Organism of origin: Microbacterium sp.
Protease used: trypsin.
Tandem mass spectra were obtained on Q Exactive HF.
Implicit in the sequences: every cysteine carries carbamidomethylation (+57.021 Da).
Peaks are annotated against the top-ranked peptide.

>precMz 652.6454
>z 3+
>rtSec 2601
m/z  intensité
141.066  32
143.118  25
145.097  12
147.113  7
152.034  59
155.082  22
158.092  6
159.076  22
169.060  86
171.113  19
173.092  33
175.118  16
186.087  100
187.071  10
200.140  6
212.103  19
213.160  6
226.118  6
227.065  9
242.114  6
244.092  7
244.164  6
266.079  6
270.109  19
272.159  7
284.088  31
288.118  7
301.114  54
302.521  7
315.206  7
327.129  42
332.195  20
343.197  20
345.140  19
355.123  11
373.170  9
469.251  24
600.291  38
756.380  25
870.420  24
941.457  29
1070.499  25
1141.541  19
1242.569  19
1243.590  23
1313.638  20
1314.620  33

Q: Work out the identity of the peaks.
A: 141.066 -> int(TG-H2O), 143.118 -> int(GI-CO), 145.097 -> int(AT-CO), 147.113 -> y1, 155.082 -> int(AT-H2O), 158.092 -> a2, 159.076 -> int(TG), 169.060 -> b2-NH3, 171.113 -> int(GI), 173.092 -> int(AT), 186.087 -> b2, 187.071 -> int(DA), 200.140 -> y2-H2O, 244.092 -> int(QD), 270.109 -> int(DAT-H2O), 272.159 -> int(TGI), 284.088 -> b3-NH3, 288.118 -> int(DAT), 301.114 -> b3, 332.195 -> y3, 343.197 -> int(ATGI), 345.140 -> int(DATG), 355.123 -> b4-NH3, 373.170 -> int(ATAE), 469.251 -> y4, 600.291 -> y5, 756.380 -> y7, 870.420 -> y8, 941.457 -> y9, 1070.499 -> y10, 1141.541 -> y11, 1242.569 -> y12, 1313.638 -> y13

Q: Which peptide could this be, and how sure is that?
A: GQDATGIATAEANGVMHNAK [0.99]

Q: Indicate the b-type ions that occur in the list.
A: b2 and b3.

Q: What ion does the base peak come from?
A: The ion at m/z 186.087 is b2, corresponding to the first 2 residues (GQ), charge 1+.

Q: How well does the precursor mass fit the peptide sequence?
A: That is an error of -1.2 ppm, since the calculated m/z is 652.6462.